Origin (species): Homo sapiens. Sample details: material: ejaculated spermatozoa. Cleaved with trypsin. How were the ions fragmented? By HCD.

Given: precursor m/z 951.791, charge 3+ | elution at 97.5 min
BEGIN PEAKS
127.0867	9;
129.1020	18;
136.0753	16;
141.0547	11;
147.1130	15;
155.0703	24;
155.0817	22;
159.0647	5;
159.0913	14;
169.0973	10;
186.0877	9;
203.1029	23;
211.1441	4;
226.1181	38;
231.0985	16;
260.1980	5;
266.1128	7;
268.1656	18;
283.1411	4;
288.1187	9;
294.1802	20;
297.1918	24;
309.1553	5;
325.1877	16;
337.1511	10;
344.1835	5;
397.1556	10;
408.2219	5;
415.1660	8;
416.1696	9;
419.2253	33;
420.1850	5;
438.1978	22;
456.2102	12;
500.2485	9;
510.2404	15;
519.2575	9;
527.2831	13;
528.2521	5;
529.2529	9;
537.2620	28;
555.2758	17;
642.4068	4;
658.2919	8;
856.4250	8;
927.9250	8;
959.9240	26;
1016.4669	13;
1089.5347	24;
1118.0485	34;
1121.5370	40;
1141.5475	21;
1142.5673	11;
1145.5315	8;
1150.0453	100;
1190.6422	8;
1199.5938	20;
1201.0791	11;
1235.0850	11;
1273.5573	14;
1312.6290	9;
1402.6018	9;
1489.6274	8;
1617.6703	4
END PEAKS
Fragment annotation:
| m/z | ion |
|---|---|
| 147.11 | y1 |
| 419.23 | y4 |
| 1273.56 | y11 |
| 1402.60 | y12 |
| 1489.63 | y13 |
| 1617.67 | y14 |
| 959.92 | y17^2 |
| 1016.47 | y18^2 |
| 1121.54 | y20^2 |
| 1150.05 | y21^2 |
| 1199.59 | y22^2 |
| 1235.09 | y23^2 |
| 231.10 | b2 |
| 288.12 | b3 |
| 456.21 | b5 |
| 555.28 | b6 |
| 129.10 | y1-H2O |
| 927.93 | y17-CH4SO^2 |
| 1089.53 | y20-CH4SO^2 |
| 1118.05 | y21-CH4SO^2 |
| 1141.55 | y21-NH3^2 |
| 438.20 | b5-H2O |
| 537.26 | b6-H2O |
| 203.10 | a2 |
| 527.28 | a6 |
| 127.09 | internal GP-CO |
| 155.08 | internal GP |
| 169.10 | internal PA |
| 211.14 | internal PL |
| 226.12 | internal GPA |
| 268.17 | internal PAV |
| 325.19 | internal GPAV |
| 136.08 | immonium Y |
Best match: TEGPAVGPLISTLQSEGYM(+15.99)SERDGSQK [99%]
PTMs: oxidation on M19 | Molecular formula: C119H193N33O46S | Cleavages seen: 14 of 26 | Observed mass: 2852.351 Da